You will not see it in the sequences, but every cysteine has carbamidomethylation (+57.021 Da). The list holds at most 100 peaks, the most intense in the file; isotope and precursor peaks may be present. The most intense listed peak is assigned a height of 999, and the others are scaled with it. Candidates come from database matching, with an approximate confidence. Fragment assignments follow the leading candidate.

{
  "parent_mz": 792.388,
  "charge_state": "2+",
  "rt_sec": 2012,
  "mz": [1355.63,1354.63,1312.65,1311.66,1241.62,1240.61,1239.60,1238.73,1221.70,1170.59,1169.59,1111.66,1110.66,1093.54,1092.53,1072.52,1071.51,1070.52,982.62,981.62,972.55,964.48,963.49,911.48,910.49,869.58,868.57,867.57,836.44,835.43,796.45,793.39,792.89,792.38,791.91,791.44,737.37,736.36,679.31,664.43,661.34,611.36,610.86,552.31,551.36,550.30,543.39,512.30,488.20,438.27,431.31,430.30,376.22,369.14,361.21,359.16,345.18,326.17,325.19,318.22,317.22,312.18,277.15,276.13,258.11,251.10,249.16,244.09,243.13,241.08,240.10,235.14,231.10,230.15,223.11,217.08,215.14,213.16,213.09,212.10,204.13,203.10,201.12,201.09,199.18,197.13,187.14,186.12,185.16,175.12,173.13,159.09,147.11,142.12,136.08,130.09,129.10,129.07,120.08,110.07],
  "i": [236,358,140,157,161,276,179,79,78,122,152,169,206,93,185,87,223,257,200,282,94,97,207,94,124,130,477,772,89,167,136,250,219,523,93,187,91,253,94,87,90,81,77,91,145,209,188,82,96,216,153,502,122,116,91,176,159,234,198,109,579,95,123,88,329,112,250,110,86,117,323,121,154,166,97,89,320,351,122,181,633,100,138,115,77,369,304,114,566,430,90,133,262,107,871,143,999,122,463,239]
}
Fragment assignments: 175.12 y1 +R | 550.30 y4 +FID | 736.36 y6 +AD | 835.43 y7 +V | 963.49 y8 +Q | 1092.53 y9 +E | 1239.60 y10 +F | 1354.63 y11 +D | 230.15 b2 +TK | 345.18 b3 +D | 120.08 imm. F | 737.37 y6 M+1 | 836.44 y7 M+1 | 964.48 y8 M+1 | 1355.63 y11 M+1
Best match: TKDFEQVADFIDR (99%)
Modified residues: none | Calculated monoisotopic mass: 1582.7627 Da | Intensity explained: 16% | Backbone bonds with an ion: 8 of 12 | Observed mass: 1582.761 Da | Stretches of unproven order: T1-K2, A8-D9, F10-D12
Probable co-eluting peptide: ITEQENPNLIILGK, 2+, precursor 791.45. Ions: 147.11 y1 | 204.13 y2 | 215.14 b2 | 317.22 y3 | 430.30 y4 | 543.39 y5 | 867.57 y8 | 981.62 y9 | 1110.66 y10

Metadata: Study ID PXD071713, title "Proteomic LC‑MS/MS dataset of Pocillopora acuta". Organism of origin: Pocillopora acuta. Proteins were proteolysed with trypsin. MS2 spectra: HCD, acquired on Q Exactive HF.